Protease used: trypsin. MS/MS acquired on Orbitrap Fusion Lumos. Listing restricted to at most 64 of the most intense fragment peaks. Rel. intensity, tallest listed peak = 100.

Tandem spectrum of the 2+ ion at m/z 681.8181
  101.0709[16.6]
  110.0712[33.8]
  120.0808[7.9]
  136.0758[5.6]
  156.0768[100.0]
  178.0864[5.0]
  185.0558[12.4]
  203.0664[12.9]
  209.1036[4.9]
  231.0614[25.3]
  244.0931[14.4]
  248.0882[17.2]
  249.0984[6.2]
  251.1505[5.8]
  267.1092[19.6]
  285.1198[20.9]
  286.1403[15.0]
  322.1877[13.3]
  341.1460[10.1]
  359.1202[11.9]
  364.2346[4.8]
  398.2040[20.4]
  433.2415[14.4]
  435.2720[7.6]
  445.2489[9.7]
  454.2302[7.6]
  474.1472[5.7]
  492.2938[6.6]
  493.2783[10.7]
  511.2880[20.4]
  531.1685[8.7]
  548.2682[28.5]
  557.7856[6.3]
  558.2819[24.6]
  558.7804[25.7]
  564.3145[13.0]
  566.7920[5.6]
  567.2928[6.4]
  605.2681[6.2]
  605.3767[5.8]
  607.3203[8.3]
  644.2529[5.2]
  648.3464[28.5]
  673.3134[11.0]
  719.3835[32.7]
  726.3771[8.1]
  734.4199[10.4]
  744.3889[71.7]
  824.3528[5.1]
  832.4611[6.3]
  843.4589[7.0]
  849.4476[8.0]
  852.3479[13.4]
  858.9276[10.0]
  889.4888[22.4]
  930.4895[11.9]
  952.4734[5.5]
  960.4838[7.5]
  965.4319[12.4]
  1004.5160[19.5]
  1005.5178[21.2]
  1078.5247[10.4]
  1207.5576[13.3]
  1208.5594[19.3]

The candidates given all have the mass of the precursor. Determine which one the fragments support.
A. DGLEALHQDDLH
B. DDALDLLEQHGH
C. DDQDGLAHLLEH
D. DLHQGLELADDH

C, DDQDGLAHLLEH.

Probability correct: 0.99
Ions assigned: y1 156.0768, y2 285.1198, y3 398.2040, y4 511.2880, y5 648.3464, y6 719.3835, y7 832.4611, y8 889.4888, y8²⁺ 445.2489, y9 1004.5160, y10²⁺ 566.7920, b2 231.0614, b3 359.1202, b4 474.1472, b5 531.1685, b6 644.2529, b8 852.3479, b9 965.4319, b10 1078.5247, b11 1207.5576, y2-H2O 267.1092, y4-H2O 493.2783, y10-H2O²⁺ 557.7856, y10-NH3²⁺ 558.2819, a2 203.0664, a8 824.3528, internal AH 209.1036, internal DQ 244.0931, internal HL 251.1505, internal DGL 286.1403, internal LAH 322.1877, internal HLL 364.2346, internal LAHL 435.2720, Q immonium 101.0709, H immonium 110.0712, y10-NH3²⁺ M+1 558.7804, y10²⁺ M+1 567.2928, y9 M+1 1005.5178, b11 M+1 1208.5594